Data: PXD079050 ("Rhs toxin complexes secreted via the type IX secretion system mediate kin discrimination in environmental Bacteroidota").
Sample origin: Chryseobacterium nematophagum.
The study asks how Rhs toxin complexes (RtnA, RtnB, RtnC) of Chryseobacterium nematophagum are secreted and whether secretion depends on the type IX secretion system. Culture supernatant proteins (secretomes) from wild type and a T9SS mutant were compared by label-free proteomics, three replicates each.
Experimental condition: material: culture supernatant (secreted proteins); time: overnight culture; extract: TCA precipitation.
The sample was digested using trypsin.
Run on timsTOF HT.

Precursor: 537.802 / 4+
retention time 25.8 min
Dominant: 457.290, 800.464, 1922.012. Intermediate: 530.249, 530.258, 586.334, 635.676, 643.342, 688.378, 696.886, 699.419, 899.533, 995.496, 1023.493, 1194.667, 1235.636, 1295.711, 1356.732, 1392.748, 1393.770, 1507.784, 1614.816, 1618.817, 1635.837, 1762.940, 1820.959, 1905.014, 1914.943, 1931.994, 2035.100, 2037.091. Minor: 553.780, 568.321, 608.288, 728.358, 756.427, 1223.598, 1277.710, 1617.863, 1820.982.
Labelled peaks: [(457.29, "y4"), (586.33, "y5 +E"), (699.42, "y6 +L"), (800.46, "y7 +T"), (899.53, "y8 +V"), (1194.67, "y11 +TGH"), (1295.71, "y12 +T"), (1392.75, "y13 +P"), (696.89, "y13++"), (1507.78, "y14 +D"), (1635.84, "y15 +Q"), (1820.96, "y17 +GK"), (1922.01, "y18 +T"), (2035.10, "y19 +L"), (756.43, "b7"), (568.32, "y5-H2O"), (1277.71, "y12-H2O"), (688.38, "y13-NH3++"), (1618.82, "y15-NH3")]
Suggested sequence: ILTGKQDPTTGHVTLEPGKR
Match confidence: confident, 99%
Modifications: none | Formula: C93H158N28O30 | Theoretical neutral mass: 2147.1699 Da | Matched intensity: 67% | Cleavages seen: 13 of 19 | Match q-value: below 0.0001 | Protein: Probable ATP-binding protein YbiT (D1631_01175, A0A3M7LGC0) | Protein positions: 46-65 | Precursor neutral mass: 2147.179 Da | Order not shown by the fragments: G4-K5, T10-H12, P17-R20